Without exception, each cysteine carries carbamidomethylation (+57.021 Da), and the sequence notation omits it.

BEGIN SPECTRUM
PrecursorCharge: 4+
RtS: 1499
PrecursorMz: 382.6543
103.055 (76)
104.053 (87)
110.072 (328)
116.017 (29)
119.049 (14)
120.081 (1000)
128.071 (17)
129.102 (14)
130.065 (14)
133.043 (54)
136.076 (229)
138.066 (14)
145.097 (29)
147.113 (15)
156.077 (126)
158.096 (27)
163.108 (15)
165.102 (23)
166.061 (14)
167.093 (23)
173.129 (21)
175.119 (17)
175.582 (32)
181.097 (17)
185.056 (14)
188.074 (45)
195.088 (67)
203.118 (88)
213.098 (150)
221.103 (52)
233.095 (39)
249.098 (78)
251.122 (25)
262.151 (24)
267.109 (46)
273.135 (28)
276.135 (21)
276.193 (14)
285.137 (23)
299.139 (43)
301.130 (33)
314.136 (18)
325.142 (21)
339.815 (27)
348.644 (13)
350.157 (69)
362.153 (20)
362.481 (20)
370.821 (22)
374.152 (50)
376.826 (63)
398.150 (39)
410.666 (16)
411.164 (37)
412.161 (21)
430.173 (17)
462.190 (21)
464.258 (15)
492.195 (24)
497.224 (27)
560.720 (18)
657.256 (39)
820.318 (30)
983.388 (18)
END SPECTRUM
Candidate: FMEHYYCFHGH
Est. probability: 99%
PTMs: only the fixed ones
Theoretical neutral mass: 1526.5860 Da
Intensity explained: 73%
Cleavages seen: 8 of 10
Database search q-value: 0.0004
Protein: Hemopexin (hpxa, A0A1S3PQV6)
Organism: Salmo salar
Measured neutral mass: 1526.588 Da
Peptide ends: one end was not made by the enzyme
Annotation:
mz,ion
104.053,M immonium
110.072,H immonium
120.081,F immonium
133.043,C(cam) immonium
136.076,Y immonium
138.066,y1-H2O
156.077,y1
175.582,y3++
195.088,y2-H2O
213.098,y2
249.098,internal EH-H2O
251.122,a2
267.109,internal EH
273.135,internal HY-CO
285.137,internal FH
301.130,internal HY
350.157,y3
374.152,y8+++
398.150,internal MEH
410.666,y6++
412.161,internal EHY-H2O
430.173,internal EHY
492.195,y7++
497.224,y4
560.720,y8++
657.256,y5
820.318,y6
983.388,y7

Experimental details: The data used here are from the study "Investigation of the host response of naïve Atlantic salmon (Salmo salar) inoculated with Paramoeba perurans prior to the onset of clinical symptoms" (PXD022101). Origin (species): Salmo salar. Sample details: material: blood serum. Proteins were subjected to digestion with trypsin. Acquisition details: instrument Q Exactive, fragmentation HCD.